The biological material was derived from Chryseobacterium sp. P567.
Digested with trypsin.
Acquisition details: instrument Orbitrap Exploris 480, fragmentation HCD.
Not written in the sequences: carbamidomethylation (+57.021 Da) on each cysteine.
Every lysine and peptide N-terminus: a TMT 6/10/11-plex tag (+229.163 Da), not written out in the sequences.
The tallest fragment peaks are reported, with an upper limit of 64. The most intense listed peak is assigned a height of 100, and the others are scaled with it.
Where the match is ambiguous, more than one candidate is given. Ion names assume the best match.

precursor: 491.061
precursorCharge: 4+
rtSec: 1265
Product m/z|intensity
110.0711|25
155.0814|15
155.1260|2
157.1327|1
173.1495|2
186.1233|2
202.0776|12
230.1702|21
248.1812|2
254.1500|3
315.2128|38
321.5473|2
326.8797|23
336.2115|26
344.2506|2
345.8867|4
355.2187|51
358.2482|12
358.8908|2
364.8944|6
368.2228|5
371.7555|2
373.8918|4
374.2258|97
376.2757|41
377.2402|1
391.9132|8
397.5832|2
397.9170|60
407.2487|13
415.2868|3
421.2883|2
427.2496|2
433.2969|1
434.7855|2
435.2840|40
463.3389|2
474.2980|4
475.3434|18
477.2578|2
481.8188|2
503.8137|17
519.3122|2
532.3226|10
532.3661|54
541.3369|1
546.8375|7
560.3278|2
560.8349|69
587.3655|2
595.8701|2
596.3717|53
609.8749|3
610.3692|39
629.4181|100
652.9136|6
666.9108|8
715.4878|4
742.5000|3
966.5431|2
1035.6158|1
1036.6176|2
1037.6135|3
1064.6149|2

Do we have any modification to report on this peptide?
The answer is no.

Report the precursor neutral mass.
The expression (m/z − 1.00728) × 4 evaluates to 1960.215 Da.

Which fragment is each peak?
376.2757  y1
475.3434  y2
532.3661  y3
629.4181  y4
315.2128  y4++
742.5000  y5
371.7555  y5++
421.2883  y6++
546.8375  y9++
364.8944  y9+++
715.4878  b3
358.2482  b3++
435.2840  b5++
503.8137  b6++
336.2115  b6+++
532.3226  b7++
355.2187  b7+++
560.8349  b8++
374.2258  b8+++
610.3692  b9++
407.2487  b9+++
666.9108  b10++
155.0814  int PG
254.1500  int PGV
110.0711  imm H
230.1702  tag ion

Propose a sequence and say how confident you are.
GAKPGHGGVLPGVK
Confidence in the match: 0.99